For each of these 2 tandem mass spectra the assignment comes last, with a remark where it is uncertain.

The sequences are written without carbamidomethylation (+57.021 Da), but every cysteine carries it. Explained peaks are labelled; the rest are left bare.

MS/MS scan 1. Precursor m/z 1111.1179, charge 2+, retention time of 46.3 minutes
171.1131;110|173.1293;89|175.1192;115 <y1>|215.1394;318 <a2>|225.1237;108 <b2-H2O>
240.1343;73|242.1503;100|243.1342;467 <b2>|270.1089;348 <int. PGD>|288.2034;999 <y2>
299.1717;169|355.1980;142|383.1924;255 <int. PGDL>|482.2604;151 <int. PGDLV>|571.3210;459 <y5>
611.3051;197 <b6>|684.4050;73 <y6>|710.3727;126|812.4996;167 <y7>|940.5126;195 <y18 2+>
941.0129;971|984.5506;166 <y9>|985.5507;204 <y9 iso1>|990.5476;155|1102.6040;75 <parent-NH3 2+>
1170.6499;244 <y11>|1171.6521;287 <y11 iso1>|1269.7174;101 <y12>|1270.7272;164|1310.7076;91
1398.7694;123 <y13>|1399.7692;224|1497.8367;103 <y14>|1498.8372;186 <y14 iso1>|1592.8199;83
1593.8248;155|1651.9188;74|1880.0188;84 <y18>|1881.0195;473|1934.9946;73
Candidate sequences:
1. EIVPGDLVEVSVGDKIPADIR	weak
2. EIVPGDIVEVSVGDKIPADIR	weak

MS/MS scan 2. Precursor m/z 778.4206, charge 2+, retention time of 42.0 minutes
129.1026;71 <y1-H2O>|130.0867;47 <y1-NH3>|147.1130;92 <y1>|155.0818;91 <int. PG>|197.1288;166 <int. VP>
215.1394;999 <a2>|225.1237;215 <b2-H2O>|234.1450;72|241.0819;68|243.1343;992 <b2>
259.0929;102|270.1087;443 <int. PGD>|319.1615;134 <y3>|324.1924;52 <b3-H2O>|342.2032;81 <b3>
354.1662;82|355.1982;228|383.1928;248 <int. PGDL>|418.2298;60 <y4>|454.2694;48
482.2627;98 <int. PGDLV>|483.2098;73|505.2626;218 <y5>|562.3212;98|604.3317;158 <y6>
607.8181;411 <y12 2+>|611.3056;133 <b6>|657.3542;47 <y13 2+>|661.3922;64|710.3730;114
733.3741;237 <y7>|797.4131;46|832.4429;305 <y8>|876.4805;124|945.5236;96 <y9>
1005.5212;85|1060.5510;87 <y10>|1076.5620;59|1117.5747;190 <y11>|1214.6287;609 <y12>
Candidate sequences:
1. EIVPGDLVEVSVGDK	weak
2. EIVPGDIVEVSVGDK	weak

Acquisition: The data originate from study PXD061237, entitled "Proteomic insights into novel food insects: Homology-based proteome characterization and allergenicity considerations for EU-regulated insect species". Sample conditions: material: dried whole insect powder. The protease used was trypsin. The instrument in this experiment was Q Exactive HF.